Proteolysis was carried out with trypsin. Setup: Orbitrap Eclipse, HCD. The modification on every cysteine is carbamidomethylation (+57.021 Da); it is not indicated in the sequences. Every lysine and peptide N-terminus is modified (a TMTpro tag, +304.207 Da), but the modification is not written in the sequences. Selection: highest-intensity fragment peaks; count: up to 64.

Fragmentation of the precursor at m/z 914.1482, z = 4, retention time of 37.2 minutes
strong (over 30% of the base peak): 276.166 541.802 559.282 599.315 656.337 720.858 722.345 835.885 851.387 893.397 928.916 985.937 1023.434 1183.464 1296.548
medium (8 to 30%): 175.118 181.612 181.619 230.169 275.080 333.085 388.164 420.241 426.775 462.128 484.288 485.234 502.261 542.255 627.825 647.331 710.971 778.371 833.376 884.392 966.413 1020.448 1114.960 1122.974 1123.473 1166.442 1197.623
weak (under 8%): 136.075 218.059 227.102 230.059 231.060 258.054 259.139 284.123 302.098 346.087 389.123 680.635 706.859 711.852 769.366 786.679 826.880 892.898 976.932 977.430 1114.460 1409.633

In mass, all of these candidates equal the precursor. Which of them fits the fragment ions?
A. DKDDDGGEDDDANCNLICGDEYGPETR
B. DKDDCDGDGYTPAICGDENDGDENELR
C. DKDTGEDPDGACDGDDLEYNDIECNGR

Candidate A: DKDDDGGEDDDANCNLICGDEYGPETR. Count of matched b and y ions: 26 for A, 5 for B and 5 for C.

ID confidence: 99%
Peaks accounted for: 175.118 y1 | 276.166 y2 | 502.261 y4 | 559.282 y5 | 722.345 y6 | 851.387 y7 | 966.413 y8 | 1023.434 y9 | 1183.464 y10 | 1296.548 y11 | 1409.633 y12 | 420.241 b1 | 426.775 b2(2+) | 484.288 b3(2+) | 541.802 b4(2+) | 1197.623 b5 | 599.315 b5(2+) | 627.825 b6(2+) | 656.337 b7(2+) | 720.858 b8(2+) | 778.371 b9(2+) | 835.885 b10(2+) | 893.397 b11(2+) | 928.916 b12(2+) | 985.937 b13(2+) | 1122.974 b15(2+) | 259.139 y2-17 | 485.234 y4-17 | 542.255 y5-17 | 833.376 y7-18 | 1166.442 y10-17 | 647.331 b7-18(2+) | 711.852 b8-18(2+) | 769.366 b9-18(2+) | 826.880 b10-18(2+) | 884.392 b11-18(2+) | 976.932 b13-18(2+) | 977.430 b13-17(2+) | 1114.460 b15-17(2+) | 218.059 CG internal | 227.102 PE internal | 231.060 DD internal | 275.080 NC internal | 284.123 GPE internal | 302.098 GED internal | 333.085 CGD internal | 346.087 DDD internal | 388.164 CNL internal | 389.123 NCN internal | 462.128 CGDE internal | 136.075 immonium Y | 1114.960 b15-17(2+)+i | 1123.473 b15(2+)+i